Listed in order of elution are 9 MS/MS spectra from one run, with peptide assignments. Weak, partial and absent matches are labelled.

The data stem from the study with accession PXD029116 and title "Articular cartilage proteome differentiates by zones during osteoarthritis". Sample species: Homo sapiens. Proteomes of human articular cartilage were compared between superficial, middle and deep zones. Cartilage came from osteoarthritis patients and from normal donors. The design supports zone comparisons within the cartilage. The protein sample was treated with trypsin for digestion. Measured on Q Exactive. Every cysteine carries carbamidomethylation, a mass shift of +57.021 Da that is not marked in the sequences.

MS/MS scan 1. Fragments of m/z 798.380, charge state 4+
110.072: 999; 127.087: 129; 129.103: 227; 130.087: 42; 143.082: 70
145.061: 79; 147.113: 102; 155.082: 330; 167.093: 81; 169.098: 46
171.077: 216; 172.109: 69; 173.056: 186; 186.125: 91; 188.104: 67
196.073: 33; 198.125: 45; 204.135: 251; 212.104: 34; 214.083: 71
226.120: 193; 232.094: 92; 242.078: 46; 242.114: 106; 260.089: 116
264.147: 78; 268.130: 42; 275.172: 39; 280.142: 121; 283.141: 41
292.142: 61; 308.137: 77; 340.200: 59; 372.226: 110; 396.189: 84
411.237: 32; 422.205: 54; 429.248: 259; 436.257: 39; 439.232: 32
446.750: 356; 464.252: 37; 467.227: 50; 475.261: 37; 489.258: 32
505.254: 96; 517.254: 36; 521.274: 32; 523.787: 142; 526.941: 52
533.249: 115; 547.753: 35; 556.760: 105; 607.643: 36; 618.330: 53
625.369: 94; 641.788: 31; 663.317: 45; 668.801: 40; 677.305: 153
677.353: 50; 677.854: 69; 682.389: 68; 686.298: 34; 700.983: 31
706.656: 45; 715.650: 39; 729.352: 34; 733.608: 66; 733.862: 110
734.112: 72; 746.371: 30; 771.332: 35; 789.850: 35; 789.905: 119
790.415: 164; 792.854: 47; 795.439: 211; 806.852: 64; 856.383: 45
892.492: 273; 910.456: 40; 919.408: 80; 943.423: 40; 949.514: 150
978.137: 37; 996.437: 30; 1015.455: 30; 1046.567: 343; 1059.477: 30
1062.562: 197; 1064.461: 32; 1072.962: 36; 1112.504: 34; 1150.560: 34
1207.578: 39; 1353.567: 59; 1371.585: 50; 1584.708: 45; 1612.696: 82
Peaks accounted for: imm H at 110.072; int. PG-CO at 127.087; y1-H2O at 129.103; y1-NH3 at 130.087; int. P(+15.99)G-CO at 143.082; a2 at 145.061; y1 at 147.113; int. PG at 155.082; int. AP at 169.098; int. P(+15.99)G at 171.077; b2 at 173.056; y2-H2O at 186.125; y2 at 204.135; int. PGG at 212.104; int. GAP at 226.120; a3 at 232.094; b3-H2O at 242.078; int. GSP at 242.114; b3 at 260.089; int. GPP(+15.99) at 268.130; y3 at 275.172; int. GAPG at 283.141; int. GHP at 292.142; int. P(+15.99)GH at 308.137; int. PGGK at 340.200; y4 at 372.226; int. P(+15.99)GAPG at 396.189; int. PGPP(+15.99)G at 422.205; y5 at 429.248; y10^2+ at 446.750; int. PP(+15.99)GPV at 464.252; int. P(+15.99)GAPGA at 467.227; y11^2+ at 475.261; int. PP(+15.99)GPVG at 521.274; y12^2+ at 523.787; y18^3+ at 526.941; int. PGAP(+15.99)GH at 533.249; y7 at 625.369; y15^2+ at 677.353; y15^2+ iso1 at 677.854; y8 at 682.389; b15^2+ at 686.298; b24^3+ at 715.650; y33^4+ at 733.608; y33^4+ iso1 at 733.862; y33^4+ iso2 at 734.112; b9 at 771.332; y18^2+ at 789.905; y9 at 795.439; b18^2+ at 806.852; y10 at 892.492; y21^2+ at 910.456; b21^2+ at 919.408; y11 at 949.514; y12 at 1046.567; b24-NH3^2+ at 1064.461; b25-H2O^2+ at 1112.504; b15 at 1371.585; a18 at 1584.708; b18 at 1612.696
Sequences that fit:
1) DGSPGGKGDRGENGSP(+15.99)GAPGAP(+15.99)GHPGPP(+15.99)GPVGPAGK (less likely, 35%)
Measured neutral mass: 3189.491 Da

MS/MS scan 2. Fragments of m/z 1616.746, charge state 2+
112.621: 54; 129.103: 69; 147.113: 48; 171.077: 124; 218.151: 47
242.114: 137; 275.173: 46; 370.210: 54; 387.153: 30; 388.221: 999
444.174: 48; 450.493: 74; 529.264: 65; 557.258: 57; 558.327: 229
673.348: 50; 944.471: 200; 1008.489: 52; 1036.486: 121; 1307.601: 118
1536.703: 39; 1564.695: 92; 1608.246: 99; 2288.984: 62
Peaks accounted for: y1-H2O at 129.103; y1 at 147.113; int. P(+15.99)G at 171.077; y2 at 218.151; int. P(+15.99)GA at 242.114; y3 at 275.173; y4-H2O at 370.210; int. P(+15.99)GTD at 387.153; y4 at 388.221; int. P(+15.99)GTDG at 444.174; int. P(+15.99)GTDGI at 557.258; y6 at 558.327; y7 at 673.348; y10 at 944.471; a11 at 1008.489; b11 at 1036.486; b14 at 1307.601; a17 at 1536.703; b17 at 1564.695; p-NH3^2+ at 1608.246
Sequences that fit:
1) GPEGAQGPRGEP(+15.99)GTP(+15.99)GSP(+15.99)GPAGASGNP(+15.99)GTDGIP(+15.99)GAK (less likely, 35%)
Measured neutral mass: 3231.477 Da

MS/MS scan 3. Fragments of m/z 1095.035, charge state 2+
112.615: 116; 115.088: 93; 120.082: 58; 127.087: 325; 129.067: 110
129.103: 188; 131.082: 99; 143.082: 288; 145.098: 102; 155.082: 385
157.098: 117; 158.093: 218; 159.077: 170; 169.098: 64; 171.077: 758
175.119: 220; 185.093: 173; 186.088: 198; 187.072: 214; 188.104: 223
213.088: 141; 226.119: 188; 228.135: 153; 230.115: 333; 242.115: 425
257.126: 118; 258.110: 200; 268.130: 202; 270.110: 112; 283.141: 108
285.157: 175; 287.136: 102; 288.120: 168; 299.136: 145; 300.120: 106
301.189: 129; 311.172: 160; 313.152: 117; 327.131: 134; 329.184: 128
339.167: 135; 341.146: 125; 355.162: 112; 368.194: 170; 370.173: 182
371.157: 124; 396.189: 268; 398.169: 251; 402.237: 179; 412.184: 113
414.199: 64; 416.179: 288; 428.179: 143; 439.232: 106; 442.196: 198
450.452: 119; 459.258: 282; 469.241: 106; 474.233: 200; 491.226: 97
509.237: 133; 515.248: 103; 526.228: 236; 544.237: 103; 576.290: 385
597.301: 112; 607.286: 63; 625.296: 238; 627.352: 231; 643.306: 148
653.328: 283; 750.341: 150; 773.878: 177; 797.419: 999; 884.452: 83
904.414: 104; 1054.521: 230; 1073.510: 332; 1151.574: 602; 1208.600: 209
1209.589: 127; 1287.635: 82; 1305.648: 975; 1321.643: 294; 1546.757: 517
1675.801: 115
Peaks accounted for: y1-H2O at 129.103; a2 at 159.077; b2 at 187.072; int. GAP at 226.119; int. GAV at 228.135; int. TGA at 230.115; int. GAP(+15.99) at 242.115; int. P(+15.99)GS at 258.110; int. GPP(+15.99) at 268.130; b3-H2O at 270.110; int. GAPG at 283.141; int. GAVG at 285.157; b3 at 288.120; int. GAP(+15.99)G at 299.136; int. AP(+15.99)GA at 313.152; b4-H2O at 327.131; int. TGAV at 329.184; int. P(+15.99)GAP at 339.167; int. PP(+15.99)GS at 355.162; int. P(+15.99)GSP(+15.99) at 371.157; int. P(+15.99)GAPG at 396.189; b5-H2O at 398.169; y4 at 402.237; b5 at 416.179; int. P(+15.99)GSP(+15.99)G at 428.179; y5 at 459.258; int. PGPP(+15.99)GS at 509.237; b6 at 515.248; y13^2+ at 576.290; b8-H2O at 625.296; y7 at 627.352; b8 at 643.306; y15^2+ at 653.328; y18^2+ at 773.878; y9 at 797.419; y10 at 884.452; y12 at 1054.521; y13 at 1151.574; y14 at 1208.600; y15-H2O at 1287.635; y15 at 1305.648; y18 at 1546.757
Sequences that fit:
1) GETGAVGAP(+15.99)GAPGPP(+15.99)GSP(+15.99)GPAGPTGK (more likely than not, 70%)
Measured neutral mass: 2188.055 Da

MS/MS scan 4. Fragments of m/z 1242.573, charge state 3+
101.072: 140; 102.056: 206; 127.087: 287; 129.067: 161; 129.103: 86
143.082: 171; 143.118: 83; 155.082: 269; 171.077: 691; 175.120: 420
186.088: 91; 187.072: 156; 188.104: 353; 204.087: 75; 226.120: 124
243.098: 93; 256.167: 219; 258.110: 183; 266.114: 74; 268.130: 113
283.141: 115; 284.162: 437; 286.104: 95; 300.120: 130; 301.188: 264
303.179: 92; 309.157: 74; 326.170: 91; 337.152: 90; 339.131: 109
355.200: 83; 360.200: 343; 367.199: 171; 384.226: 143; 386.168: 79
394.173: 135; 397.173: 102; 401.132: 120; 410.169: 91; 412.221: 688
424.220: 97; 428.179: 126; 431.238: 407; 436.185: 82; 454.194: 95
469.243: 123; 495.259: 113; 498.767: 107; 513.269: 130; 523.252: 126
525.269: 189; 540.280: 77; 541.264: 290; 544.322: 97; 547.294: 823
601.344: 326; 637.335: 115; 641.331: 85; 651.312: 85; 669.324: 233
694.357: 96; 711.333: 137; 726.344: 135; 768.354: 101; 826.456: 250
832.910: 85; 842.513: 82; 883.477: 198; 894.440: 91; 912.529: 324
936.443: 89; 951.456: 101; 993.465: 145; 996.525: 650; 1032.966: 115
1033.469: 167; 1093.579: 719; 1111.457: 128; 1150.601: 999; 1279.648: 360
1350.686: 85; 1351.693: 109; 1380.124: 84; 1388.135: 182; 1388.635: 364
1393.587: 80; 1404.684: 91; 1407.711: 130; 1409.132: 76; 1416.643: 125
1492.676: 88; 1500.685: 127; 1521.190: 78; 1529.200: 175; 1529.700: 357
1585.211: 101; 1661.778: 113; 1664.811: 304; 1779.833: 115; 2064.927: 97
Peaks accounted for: a2 at 101.072; imm E at 102.056; int. GP-CO at 127.087; b2 at 129.067; int. P(+15.99)G-CO at 143.082; int. GP at 155.082; int. P(+15.99)G at 171.077; y1 at 175.120; int. QG at 186.088; int. GE at 187.072; int. PQ at 226.120; int. EP(+15.99) at 243.098; b3 at 258.110; int. GPP(+15.99) at 268.130; int. QGP at 283.141; int. P(+15.99)GL at 284.162; int. P(+15.99)GD at 286.104; int. GEP(+15.99) at 300.120; y2 at 303.179; y3 at 360.200; int. PP(+15.99)GE at 397.173; int. P(+15.99)GDD at 401.132; b5-H2O at 410.169; int. P(+15.99)GLQ at 412.221; b5 at 428.179; y4 at 431.238; int. P(+15.99)GLQG at 469.243; y10^2+ at 498.767; a6 at 513.269; b6-H2O at 523.252; int. PP(+15.99)GEK at 525.269; b6 at 541.264; y5 at 544.322; y11^2+ at 547.294; y6 at 601.344; a7 at 641.331; b7-H2O at 651.312; b7 at 669.324; b8 at 726.344; y8 at 826.456; y18^2+ at 832.910; y9 at 883.477; b10 at 894.440; b11 at 951.456; y10 at 996.525; y22^2+ at 1032.966; y22^2+ iso1 at 1033.469; y11 at 1093.579; y12 at 1150.601; y13 at 1279.648; y14 at 1350.686; y14 iso1 at 1351.693; y29^2+ at 1388.135; y29^2+ iso1 at 1388.635; y15 at 1407.711; y30^2+ at 1416.643; y32^2+ at 1500.685; y33^2+ at 1529.200; y33^2+ iso1 at 1529.700; b18 at 1661.778; y18 at 1664.811; y19 at 1779.833; y22 at 2064.927
Sequences that fit:
1) AGEP(+15.99)GLQGPAGPP(+15.99)GEKGEP(+15.99)GDDGP(+15.99)SGAEGPP(+15.99)GPQGLAGQR (more likely than not, 70%)
Measured neutral mass: 3724.697 Da

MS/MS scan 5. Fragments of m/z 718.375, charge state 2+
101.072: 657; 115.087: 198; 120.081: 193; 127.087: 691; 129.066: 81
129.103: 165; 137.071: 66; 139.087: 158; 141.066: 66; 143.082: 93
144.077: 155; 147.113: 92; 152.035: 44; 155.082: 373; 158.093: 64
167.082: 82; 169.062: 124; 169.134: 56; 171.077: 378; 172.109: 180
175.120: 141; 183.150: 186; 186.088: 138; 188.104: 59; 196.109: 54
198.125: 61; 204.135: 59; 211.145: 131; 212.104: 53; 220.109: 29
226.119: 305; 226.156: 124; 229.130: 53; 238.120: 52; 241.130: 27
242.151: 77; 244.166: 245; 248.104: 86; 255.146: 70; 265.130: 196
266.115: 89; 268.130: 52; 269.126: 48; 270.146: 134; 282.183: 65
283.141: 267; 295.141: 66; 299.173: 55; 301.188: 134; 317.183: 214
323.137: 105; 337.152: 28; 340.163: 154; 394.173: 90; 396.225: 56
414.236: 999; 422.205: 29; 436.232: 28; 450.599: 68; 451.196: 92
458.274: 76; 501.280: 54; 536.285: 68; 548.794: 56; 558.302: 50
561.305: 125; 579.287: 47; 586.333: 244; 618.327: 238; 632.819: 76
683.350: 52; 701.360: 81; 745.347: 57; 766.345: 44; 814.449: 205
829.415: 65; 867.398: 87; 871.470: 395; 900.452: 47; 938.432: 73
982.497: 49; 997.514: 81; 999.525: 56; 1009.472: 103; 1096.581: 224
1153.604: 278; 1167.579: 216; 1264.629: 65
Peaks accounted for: imm Q at 101.072; imm F at 120.081; a2 at 127.087; y1-H2O at 129.103; b2-H2O at 137.071; int. P(+15.99)G-CO at 143.082; y1 at 147.113; b2 at 155.082; int. QG-CO at 158.093; int. P(+15.99)G at 171.077; int. QG at 186.088; int. PQ-CO at 198.125; int. PQ at 226.119; y2-H2O at 226.156; y2 at 244.166; a3 at 255.146; b3-H2O at 265.130; b3-NH3 at 266.115; int. P(+15.99)GP at 268.130; b3 at 283.141; y3 at 301.188; b4-NH3 at 323.137; b4 at 340.163; y4-H2O at 396.225; y4 at 414.236; int. PQGPVG at 536.285; y11^2+ at 548.794; y5 at 561.305; y6 at 618.327; y13-NH3^2+ at 632.819; y8 at 814.449; y9 at 871.470; y10-NH3 at 982.497; y10 at 999.525; y11 at 1096.581; y12 at 1153.604; y13-NH3 at 1264.629
Sequences that fit:
1) GPQGPQGPVGFP(+15.99)GPK (more likely than not, 70%)
Measured neutral mass: 1434.735 Da

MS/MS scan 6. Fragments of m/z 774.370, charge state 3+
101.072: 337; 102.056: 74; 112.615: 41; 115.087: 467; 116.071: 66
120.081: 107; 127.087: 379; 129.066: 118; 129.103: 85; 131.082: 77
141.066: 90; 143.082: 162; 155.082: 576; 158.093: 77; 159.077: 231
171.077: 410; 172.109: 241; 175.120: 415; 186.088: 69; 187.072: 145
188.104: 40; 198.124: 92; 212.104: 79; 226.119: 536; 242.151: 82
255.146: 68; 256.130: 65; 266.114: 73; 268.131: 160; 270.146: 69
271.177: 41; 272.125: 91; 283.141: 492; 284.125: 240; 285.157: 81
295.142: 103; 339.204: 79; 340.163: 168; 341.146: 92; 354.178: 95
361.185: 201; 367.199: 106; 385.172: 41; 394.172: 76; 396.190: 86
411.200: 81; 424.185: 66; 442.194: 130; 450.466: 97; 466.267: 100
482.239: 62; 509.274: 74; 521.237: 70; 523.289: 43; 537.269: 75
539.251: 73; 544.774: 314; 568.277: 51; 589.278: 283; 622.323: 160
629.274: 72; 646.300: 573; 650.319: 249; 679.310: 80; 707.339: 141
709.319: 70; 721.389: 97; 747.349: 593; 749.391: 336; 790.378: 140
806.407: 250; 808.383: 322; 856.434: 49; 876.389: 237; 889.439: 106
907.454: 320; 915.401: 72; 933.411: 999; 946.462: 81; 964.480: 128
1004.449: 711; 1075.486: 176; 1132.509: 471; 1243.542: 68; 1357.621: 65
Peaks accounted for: imm Q at 101.072; imm E at 102.056; int. AA-CO at 115.087; int. GP-CO at 127.087; int. GA at 129.066; a2 at 131.082; b2-H2O at 141.066; int. AA at 143.082; int. GP at 155.082; y1-NH3 at 158.093; b2 at 159.077; int. GP(+15.99) at 171.077; y1 at 175.120; int. QG at 186.088; int. GE at 187.072; int. PQ-CO at 198.124; int. PQ at 226.119; int. TGP at 256.130; int. P(+15.99)GP at 268.131; int. P(+15.99)GV at 270.146; b3 at 272.125; int. GPQ at 283.141; int. GP(+15.99)P(+15.99) at 284.125; y5^2+ at 295.142; int. GPQG at 340.163; int. GP(+15.99)P(+15.99)G at 341.146; int. PQGA at 354.178; y3 at 361.185; int. PP(+15.99)GV at 367.199; b4 at 385.172; b5-H2O at 424.185; b5 at 442.194; int. PP(+15.99)GVV at 466.267; int. PQGAAG at 482.239; b6-H2O at 521.237; int. PP(+15.99)GVVG at 523.289; int. P(+15.99)GPP(+15.99)GV at 537.269; b6 at 539.251; y5 at 589.278; y6-NH3 at 629.274; y6 at 646.300; y14^2+ at 679.310; b8 at 709.319; y7 at 747.349; b9-H2O at 790.378; b9 at 808.383; y8 at 876.389; b10-H2O at 889.439; b10 at 907.454; y9-H2O at 915.401; y9 at 933.411; b11-H2O at 946.462; b11 at 964.480; y10 at 1004.449; y11 at 1075.486; y12 at 1132.509; y13-NH3 at 1243.542; y14 at 1357.621
Sequences that fit:
1) TGP(+15.99)P(+15.99)GPP(+15.99)GVVGPQGAAGETGPMGER (more likely than not, 75%)
Measured neutral mass: 2320.088 Da

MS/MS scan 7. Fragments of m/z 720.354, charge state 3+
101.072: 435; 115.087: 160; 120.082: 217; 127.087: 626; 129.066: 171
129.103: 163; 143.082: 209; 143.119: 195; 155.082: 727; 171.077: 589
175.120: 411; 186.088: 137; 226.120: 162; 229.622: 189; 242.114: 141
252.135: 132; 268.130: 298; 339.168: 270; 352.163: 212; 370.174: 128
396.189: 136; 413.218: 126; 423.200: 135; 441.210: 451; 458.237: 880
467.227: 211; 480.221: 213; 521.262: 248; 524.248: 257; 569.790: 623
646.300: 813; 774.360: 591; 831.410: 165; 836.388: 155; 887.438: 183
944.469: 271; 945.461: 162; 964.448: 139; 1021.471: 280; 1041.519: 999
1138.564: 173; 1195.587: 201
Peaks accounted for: a2 at 101.072; int. GP-CO at 127.087; b2 at 129.066; int. P(+15.99)G-CO at 143.082; int. GP at 155.082; int. P(+15.99)G at 171.077; y1 at 175.120; int. QG at 186.088; int. GPA at 226.120; y4^2+ at 229.622; int. SGP at 242.114; int. GPP at 252.135; int. GPP(+15.99) at 268.130; int. AGPP(+15.99) at 339.168; b5-H2O at 352.163; b5 at 370.174; a6 at 413.218; b6-H2O at 423.200; b6 at 441.210; y4 at 458.237; int. PP(+15.99)GAQ at 467.227; b7-H2O at 480.221; y10^2+ at 521.262; int. PP(+15.99)GAQG at 524.248; y11^2+ at 569.790; y6 at 646.300; y7 at 774.360; y17^2+ at 831.410; b11 at 836.388; y8 at 887.438; y9 at 944.469; b12 at 964.448; b13 at 1021.471; y10 at 1041.519; y11 at 1138.564; y12 at 1195.587
Sequences that fit:
1) GASGPAGPP(+15.99)GAQGPPGLQGMPGER (more likely than not, 70%)
Measured neutral mass: 2158.040 Da

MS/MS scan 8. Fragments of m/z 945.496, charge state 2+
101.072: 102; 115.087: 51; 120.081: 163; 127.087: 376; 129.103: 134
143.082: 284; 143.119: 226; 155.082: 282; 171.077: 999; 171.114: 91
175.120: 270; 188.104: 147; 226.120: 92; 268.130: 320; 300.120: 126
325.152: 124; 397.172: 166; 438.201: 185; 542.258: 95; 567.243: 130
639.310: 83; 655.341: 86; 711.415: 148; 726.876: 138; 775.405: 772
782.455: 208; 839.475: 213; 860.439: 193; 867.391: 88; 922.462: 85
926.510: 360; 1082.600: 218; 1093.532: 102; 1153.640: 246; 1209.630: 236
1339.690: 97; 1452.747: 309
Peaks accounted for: int. GP-CO at 127.087; int. P(+15.99)G-CO at 143.082; a2 at 143.119; int. GP at 155.082; int. P(+15.99)G at 171.077; b2 at 171.114; y1 at 175.120; int. P(+15.99)GP at 268.130; int. P(+15.99)GE at 300.120; int. GPP(+15.99)G at 325.152; int. PP(+15.99)GE at 397.172; int. P(+15.99)GPP(+15.99)G at 438.201; int. P(+15.99)GPP(+15.99)GE at 567.243; y16^2+ at 726.876; y17^2+ at 775.405; y8 at 782.455; y9 at 839.475; y19^2+ at 860.439; y10 at 926.510; y12 at 1082.600; y13 at 1153.640; y15 at 1339.690; y16 at 1452.747
Sequences that fit:
1) GLP(+15.99)GPP(+15.99)GEAGVSGPP(+15.99)GGIGLR (more likely than not, 70%)
Measured neutral mass: 1888.977 Da

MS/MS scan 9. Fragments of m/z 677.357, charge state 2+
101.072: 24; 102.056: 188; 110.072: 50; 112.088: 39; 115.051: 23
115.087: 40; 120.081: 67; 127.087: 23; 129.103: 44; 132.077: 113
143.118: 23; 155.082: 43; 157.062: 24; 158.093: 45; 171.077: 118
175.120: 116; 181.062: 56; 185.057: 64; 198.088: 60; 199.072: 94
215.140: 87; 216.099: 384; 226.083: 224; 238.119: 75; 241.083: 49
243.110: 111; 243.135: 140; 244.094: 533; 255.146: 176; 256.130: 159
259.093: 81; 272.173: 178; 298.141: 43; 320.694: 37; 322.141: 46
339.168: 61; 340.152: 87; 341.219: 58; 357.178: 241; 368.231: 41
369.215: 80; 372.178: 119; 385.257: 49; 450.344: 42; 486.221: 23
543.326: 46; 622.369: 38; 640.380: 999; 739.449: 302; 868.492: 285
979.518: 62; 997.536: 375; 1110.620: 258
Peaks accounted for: imm Q at 101.072; imm E at 102.056; imm R-NH3 at 112.088; y1-NH3 at 158.093; y1 at 175.120; int. LE-CO at 215.140; a2 at 216.099; b2-H2O at 226.083; int. PSA-H2O at 238.119; int. EE-H2O at 241.083; int. LE at 243.135; b2 at 244.094; y2-NH3 at 255.146; int. PSA at 256.130; int. EE at 259.093; y2 at 272.173; y6^2+ at 320.694; b3-H2O at 339.168; b3-NH3 at 340.152; b3 at 357.178; y3-NH3 at 368.231; int. PSAL at 369.215; int. LEE at 372.178; y3 at 385.257; b4 at 486.221; y5 at 543.326; y6-H2O at 622.369; y6 at 640.380; y7 at 739.449; y8 at 868.492; y9-H2O at 979.518; y9 at 997.536; y10 at 1110.620
Sequences that fit:
1) N(+0.98)QLEEVPSALPR (about even, 50%)
2) NQ(+0.98)LEEVPSALPR (about even, 50%)
The fragments leave the site open.
Measured neutral mass: 1352.699 Da